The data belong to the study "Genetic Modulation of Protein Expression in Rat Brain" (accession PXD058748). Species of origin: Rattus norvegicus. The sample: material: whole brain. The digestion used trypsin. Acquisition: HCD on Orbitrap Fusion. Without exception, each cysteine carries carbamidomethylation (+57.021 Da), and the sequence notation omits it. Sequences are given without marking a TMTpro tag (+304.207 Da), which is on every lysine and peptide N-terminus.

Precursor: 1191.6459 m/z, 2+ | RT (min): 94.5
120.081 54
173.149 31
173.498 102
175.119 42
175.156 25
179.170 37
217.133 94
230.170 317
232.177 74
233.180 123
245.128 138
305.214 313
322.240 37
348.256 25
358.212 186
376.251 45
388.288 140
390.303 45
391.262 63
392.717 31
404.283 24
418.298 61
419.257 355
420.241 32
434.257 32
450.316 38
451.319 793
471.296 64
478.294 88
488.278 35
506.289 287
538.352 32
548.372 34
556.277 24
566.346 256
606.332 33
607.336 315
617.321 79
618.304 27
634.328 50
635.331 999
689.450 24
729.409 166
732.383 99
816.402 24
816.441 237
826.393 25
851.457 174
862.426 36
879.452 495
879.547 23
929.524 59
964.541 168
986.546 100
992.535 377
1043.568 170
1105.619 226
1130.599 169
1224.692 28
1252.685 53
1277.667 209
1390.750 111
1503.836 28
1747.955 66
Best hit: NSEPFIIFSGGLSYDK
Assignment confidence: near certain, 99%
Mods: only the fixed ones; Chemical formula: C98[13C]14H170N20[15N]4O32; Monoisotopic mass: 2381.2764 Da; Error: +0.4 ppm; Share of listed intensity explained: 82%; Bonds covered: 15 of 15; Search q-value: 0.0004; Taxon: Rattus norvegicus; Observed mass: 2381.277 Da; Residues the ladder does not order: none
Annotated peaks: 451.319 [y1], 566.346 [y2], 729.409 [y3], 816.441 [y4], 929.524 [y5], 986.546 [y6], 1043.568 [y7], 1130.599 [y8], 1277.667 [y9], 1390.750 [y10], 1503.836 [y11], 1747.955 [y13], 419.257 [b1], 506.289 [b2], 635.331 [b3], 732.383 [b4], 879.452 [b5], 992.535 [b6], 1105.619 [b7], 1252.685 [b8], 488.278 [b2-H2O], 617.321 [b3-H2O], 618.304 [b3-NH3], 862.426 [b5-NH3], 391.262 [a1], 478.294 [a2], 607.336 [a3], 851.457 [a5], 964.541 [a6], 1224.692 [a8], 217.133 [int(PF-CO)], 245.128 [int(PF)], 358.212 [int(PFI)], 471.296 [int(PFII)], 120.081 [imm. F], 305.214 [whole tag]